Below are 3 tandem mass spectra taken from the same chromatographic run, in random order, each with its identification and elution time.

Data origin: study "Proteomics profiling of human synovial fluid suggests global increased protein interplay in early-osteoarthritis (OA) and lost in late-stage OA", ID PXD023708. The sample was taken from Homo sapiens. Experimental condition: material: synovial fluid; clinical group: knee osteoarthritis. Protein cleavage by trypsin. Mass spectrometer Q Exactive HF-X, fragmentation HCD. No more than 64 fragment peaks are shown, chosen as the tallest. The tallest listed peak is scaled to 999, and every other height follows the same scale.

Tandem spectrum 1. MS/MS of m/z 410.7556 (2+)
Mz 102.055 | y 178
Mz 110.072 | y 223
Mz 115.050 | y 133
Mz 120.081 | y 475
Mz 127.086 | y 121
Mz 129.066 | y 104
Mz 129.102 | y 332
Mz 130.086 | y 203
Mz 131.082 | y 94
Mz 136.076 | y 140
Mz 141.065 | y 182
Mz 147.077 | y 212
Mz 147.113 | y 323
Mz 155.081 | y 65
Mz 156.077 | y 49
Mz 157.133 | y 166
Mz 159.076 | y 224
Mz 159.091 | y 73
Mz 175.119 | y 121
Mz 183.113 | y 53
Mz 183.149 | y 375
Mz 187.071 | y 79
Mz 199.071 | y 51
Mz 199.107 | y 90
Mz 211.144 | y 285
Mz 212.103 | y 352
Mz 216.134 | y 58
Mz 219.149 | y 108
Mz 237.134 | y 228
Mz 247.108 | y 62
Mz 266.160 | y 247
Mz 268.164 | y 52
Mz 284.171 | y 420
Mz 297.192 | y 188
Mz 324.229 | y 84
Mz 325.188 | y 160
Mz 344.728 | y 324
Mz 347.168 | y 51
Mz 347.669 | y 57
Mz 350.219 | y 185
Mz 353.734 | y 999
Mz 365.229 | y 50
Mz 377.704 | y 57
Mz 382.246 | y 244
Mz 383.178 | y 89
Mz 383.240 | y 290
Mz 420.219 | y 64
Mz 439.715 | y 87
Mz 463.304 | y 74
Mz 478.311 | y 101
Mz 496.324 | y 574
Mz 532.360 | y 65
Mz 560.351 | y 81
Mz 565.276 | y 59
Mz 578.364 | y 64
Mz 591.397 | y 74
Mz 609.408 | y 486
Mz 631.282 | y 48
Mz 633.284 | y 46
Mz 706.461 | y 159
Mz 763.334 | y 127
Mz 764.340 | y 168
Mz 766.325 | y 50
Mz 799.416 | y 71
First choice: GGPLIVHK
Assignment confidence: 0.99
Not ruled out: -
Ions assigned: 353.734 = y6++, 496.324 = y4, 609.408 = y5, 284.171 = y2, 183.149 = int. PL-CO, 212.103 = b3, 129.102 = y1-H2O, 147.113 = y1, 383.240 = y3, 211.144 = int. PL, 266.160 = y2-H2O, 382.246 = y7++, 237.134 = int. VH, 110.072 = imm(H), 130.086 = y1-NH3, 297.192 = a4, 350.219 = int. IVH, 325.188 = b4, 706.461 = y6, 115.050 = b2, 127.086 = int. GP-CO, 478.311 = y4-H2O, 324.229 = int. PLI, 463.304 = int. LIVH, 155.081 = int. GP, 268.164 = int. GPL, 365.229 = y3-H2O
Recorded at 13.7 min

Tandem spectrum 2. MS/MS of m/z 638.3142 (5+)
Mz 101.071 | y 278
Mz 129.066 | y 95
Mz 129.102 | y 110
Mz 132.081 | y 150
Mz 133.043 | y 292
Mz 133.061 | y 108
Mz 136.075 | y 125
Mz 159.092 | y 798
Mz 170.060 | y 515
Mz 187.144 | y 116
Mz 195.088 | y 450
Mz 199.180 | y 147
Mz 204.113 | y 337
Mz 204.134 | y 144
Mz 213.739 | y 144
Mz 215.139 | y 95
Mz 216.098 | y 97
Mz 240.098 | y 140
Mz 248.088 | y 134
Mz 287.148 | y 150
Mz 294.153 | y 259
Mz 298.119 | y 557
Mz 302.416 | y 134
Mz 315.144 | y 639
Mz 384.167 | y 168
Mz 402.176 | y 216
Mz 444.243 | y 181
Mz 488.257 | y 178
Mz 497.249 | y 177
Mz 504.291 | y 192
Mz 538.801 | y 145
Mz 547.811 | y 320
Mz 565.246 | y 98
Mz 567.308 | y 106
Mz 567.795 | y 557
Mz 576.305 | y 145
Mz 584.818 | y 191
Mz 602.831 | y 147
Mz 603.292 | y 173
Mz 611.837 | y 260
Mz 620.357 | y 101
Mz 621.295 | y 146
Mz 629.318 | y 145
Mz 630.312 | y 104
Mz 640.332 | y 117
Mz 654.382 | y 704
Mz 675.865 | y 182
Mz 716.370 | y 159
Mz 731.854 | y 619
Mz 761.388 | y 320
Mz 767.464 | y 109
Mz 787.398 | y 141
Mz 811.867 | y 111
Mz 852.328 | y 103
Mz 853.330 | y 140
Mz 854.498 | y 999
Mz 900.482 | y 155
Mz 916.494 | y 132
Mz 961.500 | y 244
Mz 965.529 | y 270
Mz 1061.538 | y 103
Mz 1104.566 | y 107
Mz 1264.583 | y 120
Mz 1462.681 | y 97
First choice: GHVLFRPTVSQQQSC[Carbamidomethyl]PTC[Carbamidomethyl]STSLLN[Deamidated]GHFK
Assignment confidence: 0.98
Not ruled out: -
Ions assigned: 731.854 = y13++, 195.088 = b2, 547.811 = b10++, 133.043 = imm(C(cam)), 101.071 = imm(Q), 611.837 = b11++, 294.153 = b3, 504.291 = b9++, 675.865 = b12++, 488.257 = y4, 603.292 = y5, 716.370 = y6, 602.831 = b11-H2O++, 538.801 = b10-H2O++, 916.494 = y8, 1264.583 = y11, 811.867 = y14++, 129.102 = y1-H2O, 1104.566 = y10, 1462.681 = y13
Recorded at 60.6 min

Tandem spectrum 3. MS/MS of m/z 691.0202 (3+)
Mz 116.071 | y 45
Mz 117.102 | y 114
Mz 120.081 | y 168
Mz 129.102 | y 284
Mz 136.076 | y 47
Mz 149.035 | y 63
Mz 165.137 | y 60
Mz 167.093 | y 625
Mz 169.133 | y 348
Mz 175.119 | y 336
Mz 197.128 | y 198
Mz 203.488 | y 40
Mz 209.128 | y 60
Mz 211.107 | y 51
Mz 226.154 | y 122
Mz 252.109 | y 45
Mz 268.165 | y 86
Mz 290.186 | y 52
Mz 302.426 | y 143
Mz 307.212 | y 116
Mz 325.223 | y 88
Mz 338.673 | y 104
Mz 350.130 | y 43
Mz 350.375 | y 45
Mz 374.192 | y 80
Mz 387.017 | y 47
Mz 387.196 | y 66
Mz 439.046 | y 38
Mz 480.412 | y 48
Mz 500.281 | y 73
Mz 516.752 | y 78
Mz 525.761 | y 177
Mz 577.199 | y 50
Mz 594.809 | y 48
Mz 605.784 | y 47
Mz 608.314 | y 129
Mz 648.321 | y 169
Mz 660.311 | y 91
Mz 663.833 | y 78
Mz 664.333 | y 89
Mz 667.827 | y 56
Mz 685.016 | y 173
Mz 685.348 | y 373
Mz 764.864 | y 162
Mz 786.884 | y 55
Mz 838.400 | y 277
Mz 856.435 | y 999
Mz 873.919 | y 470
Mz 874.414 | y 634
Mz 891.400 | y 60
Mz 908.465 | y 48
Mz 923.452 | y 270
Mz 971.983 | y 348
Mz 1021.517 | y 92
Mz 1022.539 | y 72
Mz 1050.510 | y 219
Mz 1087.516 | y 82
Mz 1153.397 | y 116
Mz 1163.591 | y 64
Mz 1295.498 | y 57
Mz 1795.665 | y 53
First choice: KPVAFSDYIH[Carbamidomethyl]PVC[Carbamidomethyl]LPDR
Assignment confidence: 0.90
Not ruled out: -
Ions assigned: 856.435 = y7, 874.414 = y14++ iso1, 873.919 = y14++, 685.348 = p-NH3+++, 169.133 = int. PV-CO, 971.983 = y16++, 175.119 = y1, 838.400 = y13++, 923.452 = y15++, 1050.510 = y8, 197.128 = int. PV, 525.761 = y8++, 685.016 = p-H2O+++, 648.321 = b11-NH3++, 120.081 = imm(F), 764.864 = y12++, 608.314 = b10++, 226.154 = b2, 307.212 = b3-H2O, 660.311 = y5, 664.333 = y10++ iso1, 325.223 = b3, 268.165 = int. PVA, 516.752 = y8-H2O++, 663.833 = y10++, 500.281 = y4, 387.196 = y3, 1163.591 = y9, 209.128 = b2-NH3, 908.465 = b8, 136.076 = imm(Y)
Recorded at 69.5 min